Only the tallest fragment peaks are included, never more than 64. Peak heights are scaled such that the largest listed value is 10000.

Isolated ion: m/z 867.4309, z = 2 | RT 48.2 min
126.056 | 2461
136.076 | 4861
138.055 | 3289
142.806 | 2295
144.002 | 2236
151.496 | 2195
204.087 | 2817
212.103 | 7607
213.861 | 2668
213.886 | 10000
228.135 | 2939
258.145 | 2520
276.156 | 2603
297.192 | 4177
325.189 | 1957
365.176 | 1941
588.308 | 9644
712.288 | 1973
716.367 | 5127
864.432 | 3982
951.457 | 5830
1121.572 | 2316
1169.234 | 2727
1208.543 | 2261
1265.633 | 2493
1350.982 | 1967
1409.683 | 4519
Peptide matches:
* PGGLGSGSGISSGTETLEK (0.90)
PTMs: none | Precursor error: -0.4 ppm | Intensity explained: 41% | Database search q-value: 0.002 | Species: Mus musculus
Labelled peaks:
126.056 | 2461 ?
136.076 | 4861 ?
138.055 | 3289 ?
142.806 | 2295 ?
144.002 | 2236 ?
151.496 | 2195 ?
204.087 | 2817 ?
212.103 | 7607 b3
213.861 | 2668 ?
213.886 | 10000 ?
228.135 | 2939 int. GGL
258.145 | 2520 y2-H2O
276.156 | 2603 y2
297.192 | 4177 a4
325.189 | 1957 b4
365.176 | 1941 ?
588.308 | 9644 ?
712.288 | 1973 ?
716.367 | 5127 ?
864.432 | 3982 y8
951.457 | 5830 y9
1121.572 | 2316 y11
1169.234 | 2727 ?
1208.543 | 2261 ?
1265.633 | 2493 y13
1350.982 | 1967 ?
1409.683 | 4519 y15

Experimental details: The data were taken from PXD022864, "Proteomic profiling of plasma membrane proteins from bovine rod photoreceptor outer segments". Species in the dataset: Bos taurus and Mus musculus. Recorded for this sample: material: retina serial section; section number: 2. The protease used was trypsin. Spectra were acquired by HCD fragmentation; the instrument was Q Exactive HF.